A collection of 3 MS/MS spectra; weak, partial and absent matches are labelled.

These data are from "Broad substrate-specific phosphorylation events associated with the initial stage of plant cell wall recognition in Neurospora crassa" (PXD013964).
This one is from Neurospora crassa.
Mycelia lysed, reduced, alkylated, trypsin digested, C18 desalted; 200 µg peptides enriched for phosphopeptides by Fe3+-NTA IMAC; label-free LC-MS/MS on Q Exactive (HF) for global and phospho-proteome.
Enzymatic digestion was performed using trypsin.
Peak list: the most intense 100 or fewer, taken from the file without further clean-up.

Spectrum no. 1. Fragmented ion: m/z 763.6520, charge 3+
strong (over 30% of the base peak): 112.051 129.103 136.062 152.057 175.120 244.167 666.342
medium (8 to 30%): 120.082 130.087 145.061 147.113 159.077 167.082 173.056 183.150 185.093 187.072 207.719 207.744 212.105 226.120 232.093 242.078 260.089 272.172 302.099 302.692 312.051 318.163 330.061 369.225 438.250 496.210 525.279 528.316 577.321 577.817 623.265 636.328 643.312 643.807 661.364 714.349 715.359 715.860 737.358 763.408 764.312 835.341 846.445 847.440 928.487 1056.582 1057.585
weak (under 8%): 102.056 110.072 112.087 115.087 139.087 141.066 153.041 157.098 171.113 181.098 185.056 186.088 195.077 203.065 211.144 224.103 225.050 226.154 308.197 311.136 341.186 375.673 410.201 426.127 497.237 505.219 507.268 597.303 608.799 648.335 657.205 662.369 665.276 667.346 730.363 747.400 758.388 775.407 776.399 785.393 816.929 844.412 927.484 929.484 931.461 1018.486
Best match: DGSDS[+79.9663]PSGSVS[+79.9663]PPIANGTNNKK
Confidence: 40%
Also possible: DGSDS[+79.9663]PS[+79.9663]GSVSPPIANGTNNKK [10%]; DGSDSPSGS[+79.9663]VS[+79.9663]PPIANGTNNKK [10%]; DGSDSPS[+79.9663]GSVS[+79.9663]PPIANGTNNKK [10%]
The site of the modification is ambiguous.
Annotation under the best match: y(1) (147.11); y(6) (661.36); y(7) (775.41); y(8) (846.45); y(10) (1056.58); y(11)(2+) (577.32); b(2) (173.06); b(3) (260.09); y(1)-H2O (129.10); y(1)-NH3 (130.09); y(7)-NH3 (758.39); b(3)-H2O (242.08); a(2) (145.06); a(3) (232.09); y(6) M+1 (662.37); y(10) M+1 (1057.59)

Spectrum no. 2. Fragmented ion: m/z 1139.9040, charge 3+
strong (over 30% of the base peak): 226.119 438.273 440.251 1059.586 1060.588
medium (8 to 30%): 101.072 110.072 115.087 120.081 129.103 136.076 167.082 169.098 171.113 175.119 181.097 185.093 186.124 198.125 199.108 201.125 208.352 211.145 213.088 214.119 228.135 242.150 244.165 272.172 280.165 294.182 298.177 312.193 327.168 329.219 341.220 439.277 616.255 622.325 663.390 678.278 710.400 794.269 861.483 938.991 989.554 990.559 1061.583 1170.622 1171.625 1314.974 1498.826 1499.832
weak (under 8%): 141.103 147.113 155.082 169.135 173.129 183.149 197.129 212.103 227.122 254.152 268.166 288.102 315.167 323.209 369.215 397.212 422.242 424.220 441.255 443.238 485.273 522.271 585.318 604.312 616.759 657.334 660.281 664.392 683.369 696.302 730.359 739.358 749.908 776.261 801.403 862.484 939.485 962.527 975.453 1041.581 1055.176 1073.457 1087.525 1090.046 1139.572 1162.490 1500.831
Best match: S[+79.9663]SSDHSLPSIASLNVGSSLPTLQPTPTPQPPPK
Confidence: 65%
Also possible: SSSDHS[+79.9663]LPSIASLNVGSSLPTLQPTPTPQPPPK [10%]; SSS[+79.9663]DHSLPSIASLNVGSSLPTLQPTPTPQPPPK [5%]; SS[+79.9663]SDHSLPSIASLNVGSSLPTLQPTPTPQPPPK [5%]
The site of the modification is ambiguous.
Protein's organism: Neurospora crassa
Annotation under the best match: y(1) (147.11); y(2) (244.17); y(3) (341.22); y(3)(2+) (171.11); y(4) (438.27); y(6) (663.39); y(8) (861.48); y(9) (962.53); y(10) (1059.59); y(14) (1498.83); y(14)(2+) (749.91); b(7) (794.27); b(11) (1162.49); y(1)-H2O (129.10); y(3)-H2O (323.21); y(8)-H2O(2+) (422.24); y(10)-H2O (1041.58); y(11)-NH3 (1170.62); y(11)-H2O(2+) (585.32); b(7)-H3PO4 (696.30); b(7)-H2O (776.26); b(12)-H2O(2+) (616.26); b(15)-H3PO4(2+) (739.36); internal-SLP-H2O (280.17); internal-LPT-H2O (294.18); internal-SLP (298.18); internal-LPT (312.19); internal-SLN (315.17); internal-QPT (327.17); internal-PSIA (369.22); internal-QPTP (424.22); internal-PTLQ (440.25); Imm-Q (101.07); Imm-H (110.07); y(4) M+1 (439.28); internal-PTLQ M+1 (441.26); b(12)-H2O(2+) M+1 (616.76); y(6) M+1 (664.39); y(8) M+1 (862.48); y(10) M+1 (1060.59); y(10) M+2 (1061.58); y(11)-NH3 M+1 (1171.63); y(14) M+1 (1499.83); y(14) M+2 (1500.83)

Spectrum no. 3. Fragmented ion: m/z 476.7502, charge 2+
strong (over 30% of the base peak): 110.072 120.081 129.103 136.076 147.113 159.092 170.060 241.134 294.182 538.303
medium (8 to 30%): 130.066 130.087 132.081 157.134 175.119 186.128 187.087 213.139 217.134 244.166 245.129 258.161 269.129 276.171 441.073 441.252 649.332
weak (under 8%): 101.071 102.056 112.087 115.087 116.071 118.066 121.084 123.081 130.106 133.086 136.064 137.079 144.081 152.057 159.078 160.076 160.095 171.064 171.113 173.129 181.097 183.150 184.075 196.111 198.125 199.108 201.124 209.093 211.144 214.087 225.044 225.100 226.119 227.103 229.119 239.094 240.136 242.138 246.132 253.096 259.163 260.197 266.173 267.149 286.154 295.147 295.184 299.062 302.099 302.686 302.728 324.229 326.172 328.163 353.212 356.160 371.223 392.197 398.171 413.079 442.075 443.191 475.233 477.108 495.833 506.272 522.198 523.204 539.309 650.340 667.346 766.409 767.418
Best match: WVEPFFK
Confidence: 99%
Mods: none
Precursor mass error: +0.4 ppm
Protein's organism: Neurospora crassa
Annotation: y(1) (147.11); y(2) (294.18); y(3) (441.25); y(4) (538.30); y(5) (667.35); y(6) (766.41); b(2) (286.15); y(1)-H2O (129.10); y(1)-NH3 (130.09); y(2)-H2O (276.17); y(5)-H2O (649.33); a(2) (258.16); internal-VEP (326.17); internal-PFF (392.20); Imm-E (102.06); Imm-F (120.08); Imm-W (159.09); Imm-F M+1 (121.08); y(1)-H2O M+1 (130.11); Imm-W M+1 (160.10); a(2) M+1 (259.16); y(2) M+1 (295.18); y(4) M+1 (539.31); y(5)-H2O M+1 (650.34); y(6) M+1 (767.42)